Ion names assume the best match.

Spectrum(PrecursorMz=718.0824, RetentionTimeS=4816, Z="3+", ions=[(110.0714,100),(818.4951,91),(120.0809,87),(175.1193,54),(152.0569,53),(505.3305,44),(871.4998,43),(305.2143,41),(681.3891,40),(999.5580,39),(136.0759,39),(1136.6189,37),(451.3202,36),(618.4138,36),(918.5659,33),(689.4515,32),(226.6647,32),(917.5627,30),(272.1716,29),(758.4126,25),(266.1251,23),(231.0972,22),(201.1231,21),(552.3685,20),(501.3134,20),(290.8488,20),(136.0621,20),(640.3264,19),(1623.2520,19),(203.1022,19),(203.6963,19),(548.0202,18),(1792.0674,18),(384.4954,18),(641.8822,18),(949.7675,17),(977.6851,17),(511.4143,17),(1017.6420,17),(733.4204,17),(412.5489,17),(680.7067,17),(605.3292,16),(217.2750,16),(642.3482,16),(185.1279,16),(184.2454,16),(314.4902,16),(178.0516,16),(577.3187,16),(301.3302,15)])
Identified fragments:
- 175.1193: y1 +R
- 501.3134: y5
- 758.4126: y7 +QE
- 871.4998: y8 +L
- 999.5580: y9 +Q
- 1136.6189: y10 +H
- 505.3305: b2 +(tmtpro)-LS
- 618.4138: b3 +I
- 689.4515: b4 +A
- 818.4951: b5 +E
- 917.5627: b6 +V
- 110.0714: immonium H
- 305.2143: intact tag
- 918.5659: b6+i
First choice: (tmtpro)-LSIAEVVHQLQEIAAAR, 99%
PTMs: a TMTpro tag on the N-terminus
Share of listed intensity explained: 42%
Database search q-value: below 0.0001
From protein: Cyclin-G-associated kinase (GAK, O14976)
Organism: Homo sapiens
Measured neutral mass: 2151.225 Da
Order not fixed by the main ion series: L1-S2, Q11-E12, I13-A16

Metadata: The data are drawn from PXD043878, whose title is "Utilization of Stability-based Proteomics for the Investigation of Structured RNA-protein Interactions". The sample originates from Homo sapiens. Recorded for this sample: strain: LNCaP; material: nuclear lysate. Protease for the digest: trypsin. Instrument: Orbitrap Exploris 480; fragmentation: HCD.